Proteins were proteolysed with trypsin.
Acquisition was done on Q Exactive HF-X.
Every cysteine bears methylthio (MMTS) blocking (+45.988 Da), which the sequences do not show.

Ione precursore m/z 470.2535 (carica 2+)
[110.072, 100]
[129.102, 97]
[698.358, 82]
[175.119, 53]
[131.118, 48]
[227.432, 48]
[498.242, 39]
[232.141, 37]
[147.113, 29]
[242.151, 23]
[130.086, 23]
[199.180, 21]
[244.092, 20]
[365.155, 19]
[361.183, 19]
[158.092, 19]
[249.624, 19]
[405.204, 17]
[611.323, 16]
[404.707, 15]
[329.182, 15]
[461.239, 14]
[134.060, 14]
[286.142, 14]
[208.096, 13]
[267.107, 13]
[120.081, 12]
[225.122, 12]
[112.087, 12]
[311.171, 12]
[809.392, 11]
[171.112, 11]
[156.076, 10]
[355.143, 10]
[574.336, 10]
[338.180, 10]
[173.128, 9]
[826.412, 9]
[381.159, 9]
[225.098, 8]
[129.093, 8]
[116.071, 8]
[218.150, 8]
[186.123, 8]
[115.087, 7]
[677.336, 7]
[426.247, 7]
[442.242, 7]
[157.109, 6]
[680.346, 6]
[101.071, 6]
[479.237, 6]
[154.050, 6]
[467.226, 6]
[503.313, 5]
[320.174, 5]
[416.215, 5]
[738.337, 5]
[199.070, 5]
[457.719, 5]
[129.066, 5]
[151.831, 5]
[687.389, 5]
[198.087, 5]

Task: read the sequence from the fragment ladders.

Converting the precursor at m/z 470.2535 (2+) to neutral mass gives 938.492 Da.

The y ions, taken from the C-terminus, build up from water plus a proton (19.018):
y1 175.119: +156.101 = R
y2 232.141: +57.022 = G
y3 361.183: +129.042 = E
y4 498.242: +137.059 = H
y5 611.323: +113.081 = L/I
y6 698.358: +87.035 = S
y7 826.412: +128.054 = Q
Between the last y ion and the whole peptide (MH+): 113.09 = L/I

For the b series, read from the N-terminus and start from a proton (1.007):
b2 242.151: +241.144 = possibly L/I + Q
b3 329.182: +87.031 = S

Peptide match LQSLHEGR; calc. mass 938.493 Da. Note that the steps do not separate L from I.

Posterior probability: 99%
Annotation:
- 110.072: H immonium
- 698.358: y6
- 175.119: y1
- 498.242: y4
- 232.141: y2
- 242.151: b2
- 361.183: y3
- 158.092: y1-NH3
- 249.624: y4^2
- 611.323: y5
- 404.707: y7-H2O^2
- 329.182: b3
- 267.107: HE internal
- 225.122: b2-NH3
- 112.087: R-NH3 immonium
- 311.171: b3-H2O
- 809.392: y7-NH3
- 338.180: SLH internal
- 826.412: y7
- 157.109: y1-H2O
- 680.346: y6-H2O
- 101.071: Q immonium
- 467.226: SLHE internal
- 320.174: SLH-H2O internal